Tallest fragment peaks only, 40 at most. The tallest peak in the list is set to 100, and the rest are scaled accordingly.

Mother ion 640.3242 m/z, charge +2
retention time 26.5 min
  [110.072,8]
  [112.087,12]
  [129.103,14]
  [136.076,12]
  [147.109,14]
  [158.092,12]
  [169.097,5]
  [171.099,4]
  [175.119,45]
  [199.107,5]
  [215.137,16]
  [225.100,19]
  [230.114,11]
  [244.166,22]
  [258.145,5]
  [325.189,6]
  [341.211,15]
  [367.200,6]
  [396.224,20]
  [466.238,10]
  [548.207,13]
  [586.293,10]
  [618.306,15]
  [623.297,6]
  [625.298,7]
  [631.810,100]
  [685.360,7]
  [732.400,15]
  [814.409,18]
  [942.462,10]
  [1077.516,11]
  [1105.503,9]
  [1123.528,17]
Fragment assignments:
ion	m/z
y1 +R	175.12
y3 +QY	466.24
y9	1123.53
b5	586.29
b6 +V	685.36
b7 +E	814.41
b8 +Q	942.46
y1-NH3	158.09
precursor-NH3++	631.81
R-NH3 immonium	112.09
Y immonium	136.08
Candidates: {"RTAQEVEQYR": 0.99}
PTMs: none; Molecular formula: C53H86N18O19; Theoretical neutral mass: 1278.6317 Da; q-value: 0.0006; Precursor neutral mass: 1278.634 Da

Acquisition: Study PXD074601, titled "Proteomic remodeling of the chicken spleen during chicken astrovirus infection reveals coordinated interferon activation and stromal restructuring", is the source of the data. Sample species: Gallus gallus. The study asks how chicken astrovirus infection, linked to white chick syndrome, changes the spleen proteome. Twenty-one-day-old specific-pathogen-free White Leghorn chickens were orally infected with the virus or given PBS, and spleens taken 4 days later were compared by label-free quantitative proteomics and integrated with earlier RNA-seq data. Conditions of this sample: strain: specific-pathogen-free White Leghorn; material: spleen; time: 4 days post-infection. Proteins were proteolysed with trypsin. Instrument: Q Exactive.